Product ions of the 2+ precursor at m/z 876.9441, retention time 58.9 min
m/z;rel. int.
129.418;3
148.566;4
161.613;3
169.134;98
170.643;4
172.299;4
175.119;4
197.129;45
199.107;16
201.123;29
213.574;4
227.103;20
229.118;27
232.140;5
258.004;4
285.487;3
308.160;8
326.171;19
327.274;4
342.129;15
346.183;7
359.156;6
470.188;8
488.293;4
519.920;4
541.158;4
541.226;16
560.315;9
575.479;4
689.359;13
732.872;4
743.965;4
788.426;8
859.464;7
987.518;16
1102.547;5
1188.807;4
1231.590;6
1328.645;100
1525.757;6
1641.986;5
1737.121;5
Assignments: 175.12 y1 | 232.14 y2 | 346.18 y3 | 560.32 y5 | 689.36 y6 | 788.43 y7 | 859.46 y8 | 987.52 y9 | 1102.55 y10 | 1231.59 y11 | 1328.65 y12 | 229.12 b2 | 326.17 b3 | 308.16 b3-H2O | 201.12 a2 | 169.13 int VP-CO | 197.13 int VP | 199.11 int PE-CO | 227.10 int PE | 342.13 int PED | 470.19 int PEDQ | 541.23 int PEDQA
Match: EVPVPEDQAVETINGR (99%)
Molecular formula: C74H121N21O28; Calculated monoisotopic mass: 1751.8690 Da; Error: +2.7 ppm; Bonds covered: 13 of 15; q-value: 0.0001; Neutral mass: 1751.874 Da; Order not fixed by the main ion series: E1-V2, T12-I13

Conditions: Protease used: trypsin. MS/MS acquired on Q Exactive.